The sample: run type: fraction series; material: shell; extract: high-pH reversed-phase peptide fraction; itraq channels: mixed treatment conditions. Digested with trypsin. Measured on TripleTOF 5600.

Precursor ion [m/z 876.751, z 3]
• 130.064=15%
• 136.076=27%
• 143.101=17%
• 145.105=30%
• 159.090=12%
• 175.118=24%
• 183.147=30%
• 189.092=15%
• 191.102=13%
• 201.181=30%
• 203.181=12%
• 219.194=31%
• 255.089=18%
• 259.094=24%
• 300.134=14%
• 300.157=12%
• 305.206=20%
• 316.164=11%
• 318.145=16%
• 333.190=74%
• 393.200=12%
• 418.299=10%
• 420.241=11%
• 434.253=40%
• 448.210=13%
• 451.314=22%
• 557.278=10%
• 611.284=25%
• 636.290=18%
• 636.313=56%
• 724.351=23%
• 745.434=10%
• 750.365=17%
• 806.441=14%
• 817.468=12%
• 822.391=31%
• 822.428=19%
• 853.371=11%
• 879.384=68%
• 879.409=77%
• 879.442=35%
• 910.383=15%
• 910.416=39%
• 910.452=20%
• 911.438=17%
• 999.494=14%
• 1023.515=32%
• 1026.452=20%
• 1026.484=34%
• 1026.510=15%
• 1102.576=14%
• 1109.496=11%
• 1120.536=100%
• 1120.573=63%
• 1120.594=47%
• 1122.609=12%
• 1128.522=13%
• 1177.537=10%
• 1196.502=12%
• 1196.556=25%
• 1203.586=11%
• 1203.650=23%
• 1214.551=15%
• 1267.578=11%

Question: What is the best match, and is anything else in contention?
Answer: [iTRAQ8plex]-ESDWGFTSFM[Oxidation]PLGELYDASR - 99%

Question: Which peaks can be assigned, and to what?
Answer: Y immonium at 136.076; W immonium at 159.090; y1+ at 175.118; internal-LGE at 300.157; y3-NH3+ at 316.164; y3+ at 333.190; b1+ at 434.253; y4+ at 448.210; y5+ at 611.284; b3+ at 636.313; y6+ at 724.351; b4+ at 822.391; b5+ at 879.409; y8+ at 910.416; y9+ at 1023.515; b6+ at 1026.484; y10+ at 1120.573; b8-H2O+ at 1196.556; b8+ at 1214.551; y11+ at 1267.578

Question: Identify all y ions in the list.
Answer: y1, y3, y4, y5, y6, y8, y9, y10 and y11.

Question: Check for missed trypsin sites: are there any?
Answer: No site was missed.

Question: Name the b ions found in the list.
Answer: b1, b3, b4, b5, b6 and b8.

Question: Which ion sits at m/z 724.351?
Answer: That peak, m/z 724.351, is y6+: the last 6 residues (LYDASR), charge 1+.